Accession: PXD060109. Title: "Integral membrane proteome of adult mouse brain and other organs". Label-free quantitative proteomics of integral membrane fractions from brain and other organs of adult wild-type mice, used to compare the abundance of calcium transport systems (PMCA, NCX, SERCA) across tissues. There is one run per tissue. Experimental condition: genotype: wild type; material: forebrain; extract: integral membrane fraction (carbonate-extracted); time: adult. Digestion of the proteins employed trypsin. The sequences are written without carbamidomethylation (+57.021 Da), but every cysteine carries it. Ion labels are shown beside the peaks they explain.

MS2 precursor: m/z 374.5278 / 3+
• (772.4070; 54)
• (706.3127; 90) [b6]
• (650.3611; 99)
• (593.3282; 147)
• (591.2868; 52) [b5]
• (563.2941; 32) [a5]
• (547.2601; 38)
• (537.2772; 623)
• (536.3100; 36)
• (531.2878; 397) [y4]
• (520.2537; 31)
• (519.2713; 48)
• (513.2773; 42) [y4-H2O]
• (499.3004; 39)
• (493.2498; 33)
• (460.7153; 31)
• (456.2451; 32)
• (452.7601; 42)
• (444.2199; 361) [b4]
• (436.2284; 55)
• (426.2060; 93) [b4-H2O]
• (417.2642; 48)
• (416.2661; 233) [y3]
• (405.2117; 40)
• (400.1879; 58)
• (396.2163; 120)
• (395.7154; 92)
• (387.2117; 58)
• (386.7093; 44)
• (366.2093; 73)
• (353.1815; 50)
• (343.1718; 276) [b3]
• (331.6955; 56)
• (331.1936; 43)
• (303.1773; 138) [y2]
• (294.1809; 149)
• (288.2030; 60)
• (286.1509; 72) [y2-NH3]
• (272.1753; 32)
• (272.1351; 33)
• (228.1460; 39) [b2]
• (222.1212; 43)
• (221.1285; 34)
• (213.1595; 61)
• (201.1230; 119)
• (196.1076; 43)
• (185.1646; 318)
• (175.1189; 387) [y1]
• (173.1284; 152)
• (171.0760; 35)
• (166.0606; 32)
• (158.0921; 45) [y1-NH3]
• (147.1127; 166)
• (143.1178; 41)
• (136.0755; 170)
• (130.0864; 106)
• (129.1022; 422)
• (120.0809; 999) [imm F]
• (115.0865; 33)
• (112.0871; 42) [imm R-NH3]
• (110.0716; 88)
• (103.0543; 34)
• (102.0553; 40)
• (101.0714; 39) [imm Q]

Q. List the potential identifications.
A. RADTFDLQR [very high, 99%]

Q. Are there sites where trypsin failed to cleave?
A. 1, namely after R1.

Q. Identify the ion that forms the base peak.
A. You are looking at imm F at m/z 120.0809, which corresponds to the immonium ion of phenylalanine.

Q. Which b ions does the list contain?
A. b2, b3, b4, b5 and b6.

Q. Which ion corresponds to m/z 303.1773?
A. The peak at m/z 303.1773 is y2: the last 2 residues (QR), charge 1+.